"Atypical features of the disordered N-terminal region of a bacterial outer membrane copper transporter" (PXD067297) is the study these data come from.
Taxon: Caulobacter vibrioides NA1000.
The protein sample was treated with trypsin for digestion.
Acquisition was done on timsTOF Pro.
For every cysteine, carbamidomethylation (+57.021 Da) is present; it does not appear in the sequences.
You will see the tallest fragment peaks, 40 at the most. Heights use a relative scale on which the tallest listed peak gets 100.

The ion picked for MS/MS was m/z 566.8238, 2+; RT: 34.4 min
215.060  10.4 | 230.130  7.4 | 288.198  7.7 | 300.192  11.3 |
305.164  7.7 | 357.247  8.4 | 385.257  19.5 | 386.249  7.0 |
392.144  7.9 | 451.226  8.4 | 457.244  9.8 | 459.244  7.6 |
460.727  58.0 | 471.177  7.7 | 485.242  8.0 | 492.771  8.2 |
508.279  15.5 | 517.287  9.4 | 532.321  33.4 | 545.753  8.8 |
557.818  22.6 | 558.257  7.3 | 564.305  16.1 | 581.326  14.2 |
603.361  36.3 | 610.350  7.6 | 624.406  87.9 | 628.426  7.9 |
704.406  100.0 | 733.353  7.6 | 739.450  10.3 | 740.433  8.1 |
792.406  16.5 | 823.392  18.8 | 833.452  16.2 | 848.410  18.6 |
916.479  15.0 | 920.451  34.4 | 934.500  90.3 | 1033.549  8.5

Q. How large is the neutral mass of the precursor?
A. 1131.633 Da, found by subtracting 1.00728 from the m/z and multiplying the difference by 2.

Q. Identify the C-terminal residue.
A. Arginine [R].

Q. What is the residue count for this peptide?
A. 10 amino acid residues.

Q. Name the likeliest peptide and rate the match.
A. VVTETAFPLR
Assignment confidence: very high, 99%
Competing matches: -

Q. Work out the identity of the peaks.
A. 288.198: y2; 300.192: b3; 385.257: y3; 459.244: y8-NH3 2+; 508.279: y9-H2O 2+; 517.287: y9 2+; 532.321: y4; 557.818: precursor-H2O 2+; 603.361: y5; 704.406: y6; 833.452: y7; 916.479: y8-H2O; 934.500: y8

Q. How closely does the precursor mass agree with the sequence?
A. Error +3.7 ppm vs. calculated m/z 566.8217.